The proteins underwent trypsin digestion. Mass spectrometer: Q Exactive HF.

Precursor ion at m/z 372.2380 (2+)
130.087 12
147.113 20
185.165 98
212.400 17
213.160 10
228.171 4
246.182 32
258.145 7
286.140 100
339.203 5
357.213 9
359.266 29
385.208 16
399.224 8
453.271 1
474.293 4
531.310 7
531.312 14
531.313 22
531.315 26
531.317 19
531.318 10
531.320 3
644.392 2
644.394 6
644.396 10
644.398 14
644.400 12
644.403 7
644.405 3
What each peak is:
286.140,internal-IGN[Deamidated]
185.165,a2+
246.182,y2+
359.266,y3+
531.313,y5+
147.113,y1+
385.208,b4+
644.398,y6+
130.087,y1-NH3+
213.160,b2+
357.213,a4+
399.224,internal-IGN[Deamidated]L
228.171,y2-H2O+
474.293,y4+
Top candidate: VIGN[Deamidated]LVK (prob. 0.99)
Molecular formula: C34H62N8O10 | Error: +3.4 ppm | Intensity explained: 71% | Bond coverage: 6 of 6